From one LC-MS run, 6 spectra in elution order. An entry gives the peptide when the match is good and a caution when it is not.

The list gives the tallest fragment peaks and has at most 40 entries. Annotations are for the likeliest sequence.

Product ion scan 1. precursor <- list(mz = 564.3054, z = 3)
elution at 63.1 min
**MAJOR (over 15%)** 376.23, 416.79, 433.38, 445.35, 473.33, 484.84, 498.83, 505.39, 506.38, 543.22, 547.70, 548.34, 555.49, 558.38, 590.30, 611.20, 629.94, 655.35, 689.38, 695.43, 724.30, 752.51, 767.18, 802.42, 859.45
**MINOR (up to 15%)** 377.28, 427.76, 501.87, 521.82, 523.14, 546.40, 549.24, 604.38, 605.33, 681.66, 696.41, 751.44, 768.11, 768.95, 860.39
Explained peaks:
y4: 695.43
y3: 548.34
b7^2+: 498.83
b6: 859.45
y2: 433.38
b5: 802.42
b4: 689.38
b9^2+: 629.94
p-H2O^3+: 558.38
y5^2+: 416.79
y1: 376.23
y6^2+: 445.35
b3: 590.30
y4 isotope: 696.41
y7^2+: 501.87
y3 isotope: 549.24
b6 isotope: 860.39
Assignment: [+229.1629]-C[+57.0215]EAVIGHFN[+0.9840]GK[+229.1629] (99%)
Modifications: a TMT 6/10/11-plex tag on the N-terminus, carbamidomethylation on C1, deamidation on N9 and a TMT 6/10/11-plex tag on K11
Elemental formula: C69[13C]8H121N17[15N]2O21S

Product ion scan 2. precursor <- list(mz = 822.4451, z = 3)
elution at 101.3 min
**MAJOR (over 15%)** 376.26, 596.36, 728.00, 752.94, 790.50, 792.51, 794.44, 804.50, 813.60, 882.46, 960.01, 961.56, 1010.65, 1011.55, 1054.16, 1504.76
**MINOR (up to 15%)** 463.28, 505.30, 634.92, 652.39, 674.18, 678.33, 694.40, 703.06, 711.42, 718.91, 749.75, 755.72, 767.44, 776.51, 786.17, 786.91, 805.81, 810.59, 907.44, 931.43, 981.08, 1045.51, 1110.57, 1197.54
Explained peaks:
y11^2+: 752.94
b8: 961.56
y1: 376.26
y14^2+: 1010.65
y11: 1504.76
y15^2+: 1054.16
y13^2+: 960.01
b13^2+: 728.00
y5: 882.46
b14^2+: 792.51
y17^3+: 755.72
y3: 652.39
y8: 1197.54
y2: 505.30
b17^2+: 981.08
y14^3+: 674.18
b12^2+: 678.33
y12^2+: 931.43
b16^2+: 907.44
y15^3+: 703.06
b11^2+: 634.92
y7: 1110.57
b13-H2O^2+: 718.91
y4: 767.44
Assignment: LSSASTGK[+229.1629]PPLSVEDDFEK[+229.1629] (99%)
Modifications: a TMT 6/10/11-plex tag on K8 and a TMT 6/10/11-plex tag on K19
Elemental formula: C103[13C]8H179N23[15N]2O37

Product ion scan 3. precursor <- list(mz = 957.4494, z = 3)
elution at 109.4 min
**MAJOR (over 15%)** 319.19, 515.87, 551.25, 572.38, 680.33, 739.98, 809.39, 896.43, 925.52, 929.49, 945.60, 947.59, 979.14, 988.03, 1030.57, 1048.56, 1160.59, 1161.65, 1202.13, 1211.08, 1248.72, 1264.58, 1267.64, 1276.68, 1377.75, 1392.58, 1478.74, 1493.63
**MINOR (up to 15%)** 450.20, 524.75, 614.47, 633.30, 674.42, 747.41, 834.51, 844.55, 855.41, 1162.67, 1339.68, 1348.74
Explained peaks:
b9: 1161.65
y8: 896.43
b22-H2O^2+: 1267.64
b11: 1377.75
y6: 680.33
y12: 1264.58
y5: 551.25
b21-H2O^2+: 1202.13
y7: 809.39
b8: 1048.56
y13: 1392.58
y3: 319.19
b7: 947.59
b10: 1248.72
b12^2+: 739.98
b21^2+: 1211.08
y14: 1493.63
b17^2+: 988.03
b7-H2O or b16-H2O^2+: 929.49
b8-H2O: 1030.57
b22^2+: 1276.68
b20^2+: 1160.59
b17-H2O^2+: 979.14
b12: 1478.74
y14^2+: 747.41
b9 isotope: 1162.67
b6: 834.51
b24^2+: 1348.74
y4: 450.20
y16^2+: 855.41
b24-H2O^2+: 1339.68
Assignment: [+229.1629]-FQGASNLTLSETQN[-17.0265]GDVSEETMGSR (65%)

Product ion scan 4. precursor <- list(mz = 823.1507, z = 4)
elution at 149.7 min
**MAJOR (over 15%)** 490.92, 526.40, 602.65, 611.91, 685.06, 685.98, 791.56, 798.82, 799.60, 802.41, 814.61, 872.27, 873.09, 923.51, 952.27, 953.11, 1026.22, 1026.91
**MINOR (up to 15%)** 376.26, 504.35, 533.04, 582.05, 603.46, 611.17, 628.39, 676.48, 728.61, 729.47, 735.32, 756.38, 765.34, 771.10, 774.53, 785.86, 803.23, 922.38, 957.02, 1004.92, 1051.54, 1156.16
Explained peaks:
y14^2+: 798.82
y16^2+: 952.27
y15^2+: 872.27
b6^2+: 490.92
y1: 376.26
b7: 1051.54
y12-H2O^2+: 676.48
Assignment: [+229.1629]-ETYEVEASTFC[+57.0215]FPESVDVGGASPHSK[+229.1629] via the M+1 peak (50%)

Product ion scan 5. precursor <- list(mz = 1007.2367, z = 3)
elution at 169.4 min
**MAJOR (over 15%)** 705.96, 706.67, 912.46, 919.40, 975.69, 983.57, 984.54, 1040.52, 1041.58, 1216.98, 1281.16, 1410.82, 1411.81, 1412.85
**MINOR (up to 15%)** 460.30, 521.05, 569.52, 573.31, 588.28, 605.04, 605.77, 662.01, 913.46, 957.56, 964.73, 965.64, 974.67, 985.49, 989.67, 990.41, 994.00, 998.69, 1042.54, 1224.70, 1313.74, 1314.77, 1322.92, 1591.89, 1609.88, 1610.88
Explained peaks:
y12: 1410.82
y12^2+: 705.96
b7: 983.57
y8-NH3: 1041.58
b7 isotope: 984.54
b8: 1040.52
b6: 912.46
b2: 460.30
b6 isotope: 913.46
b3: 573.31
b9^2+: 569.52
y18^2+: 990.41
y11: 1313.74
y8-NH3 isotope: 1042.54
y6: 588.28
Assignment: [+229.1629]-DDLPELAGPALSTVPPASLK[+229.1629]PTASGR via the M+1 peak (90%)
Modifications: a TMT 6/10/11-plex tag on the N-terminus and a TMT 6/10/11-plex tag on K20
Elemental formula: C128[13C]8H226N32[15N]2O42

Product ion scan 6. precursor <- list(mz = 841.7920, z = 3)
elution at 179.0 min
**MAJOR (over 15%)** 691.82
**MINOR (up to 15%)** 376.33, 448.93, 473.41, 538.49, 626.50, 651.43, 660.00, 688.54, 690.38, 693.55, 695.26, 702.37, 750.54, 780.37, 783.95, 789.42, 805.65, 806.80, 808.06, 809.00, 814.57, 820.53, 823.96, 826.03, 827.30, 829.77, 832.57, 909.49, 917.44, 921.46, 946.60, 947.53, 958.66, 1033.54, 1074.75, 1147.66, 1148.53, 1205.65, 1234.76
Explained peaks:
y8 or b7: 946.60
y12^2+: 688.54
b6-H2O: 814.57
b9: 1148.53
y5: 651.43
b10: 1205.65
y9: 1074.75
Assignment: [+229.1629]-M[+15.9949]VVDAANSN[+0.9840]GPFQPVVLLHIR (95%)
Modifications: a TMT 6/10/11-plex tag on the N-terminus, oxidation on M1 and deamidation on N9
Elemental formula: C110[13C]4H184N29[15N]O32S

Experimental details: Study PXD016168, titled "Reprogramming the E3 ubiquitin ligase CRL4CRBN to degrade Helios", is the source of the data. The biological source of the sample is Homo sapiens. The sample: run type: fraction series; strain: Jurkat; material: cells; health: T-cell acute lymphoblastic leukemia cell line; time: 4 hours; tmt channels: vehicle (DMSO) x3, ALV1 1 µM, ALV2 1 µM; fraction: 7. Digestion of the proteins employed trypsin. Fragmentation by CID; spectra measured on Orbitrap Fusion Lumos. Expect fragment mass errors of up to 0.5 m/z.